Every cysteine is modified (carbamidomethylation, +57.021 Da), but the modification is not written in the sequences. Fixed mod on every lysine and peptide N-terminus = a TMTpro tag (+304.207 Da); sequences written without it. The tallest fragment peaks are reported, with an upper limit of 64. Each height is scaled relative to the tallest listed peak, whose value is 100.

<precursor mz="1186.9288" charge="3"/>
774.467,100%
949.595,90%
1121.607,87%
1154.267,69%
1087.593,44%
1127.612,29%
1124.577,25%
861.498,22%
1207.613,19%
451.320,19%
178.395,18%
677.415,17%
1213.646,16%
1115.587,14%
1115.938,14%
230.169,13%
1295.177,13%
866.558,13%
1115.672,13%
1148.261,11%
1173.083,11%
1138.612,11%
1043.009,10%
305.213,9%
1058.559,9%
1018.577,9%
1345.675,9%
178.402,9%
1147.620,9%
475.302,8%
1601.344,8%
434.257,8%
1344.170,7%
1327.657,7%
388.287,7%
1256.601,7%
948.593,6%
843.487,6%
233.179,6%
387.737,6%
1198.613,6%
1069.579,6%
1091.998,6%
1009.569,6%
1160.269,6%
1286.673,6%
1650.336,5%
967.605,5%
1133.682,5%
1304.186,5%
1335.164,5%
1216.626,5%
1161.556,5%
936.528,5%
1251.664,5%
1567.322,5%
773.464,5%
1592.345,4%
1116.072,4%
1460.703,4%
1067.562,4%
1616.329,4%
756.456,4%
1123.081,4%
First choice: EKT[+79.9663]PS[+79.9663]PKEEDEEPESPPEK
Assignment confidence: high
Next best: none close
PTMs: phosphorylation on T3 and phosphorylation on S5 | Elemental formula: C124[13C]28H246N26[15N]8O57P2 | Calculated mass: 3557.7573 Da | Precursor error: +2.0 ppm | Share of listed intensity explained: 59% | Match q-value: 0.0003 | Protein's organism: Homo sapiens | Measured neutral mass: 3557.765 Da
Labelled peaks: 305.213 [cleaved tag] | 387.737 [y4^2] | 434.257 [b1] | 451.320 [y1] | 475.302 [b3-H3PO4^2] | 677.415 [y3] | 756.456 [y4-H2O] | 774.467 [y4] | 843.487 [y5-H2O] | 861.498 [y5] | 866.558 [b2] | 936.528 [b8-H3PO4^2] | 949.595 [b3-H3PO4] | 1058.559 [b10-H3PO4^2] | 1069.579 [y7-H2O] | 1087.593 [y7] | 1116.072 [y14-NH3^2] | 1123.081 [b11-H3PO4^2] | 1124.577 [y14^2] | 1154.267 [precursor-H3PO4^3] | 1207.613 [y16-H3PO4^2] | 1213.646 [b5-H3PO4] | 1216.626 [y8] | 1256.601 [y16^2] | 1327.657 [y9-H2O] | 1344.170 [b15-H3PO4^2] | 1345.675 [y9] | 1460.703 [y10]

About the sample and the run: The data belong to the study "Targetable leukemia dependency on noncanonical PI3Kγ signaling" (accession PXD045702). Sample organism: Homo sapiens. Experimental condition: extract: phosphopeptide enrichment (Fe-NTA). The proteins were cleaved with trypsin. Precursors were fragmented using HCD; instrument: Orbitrap Fusion Lumos.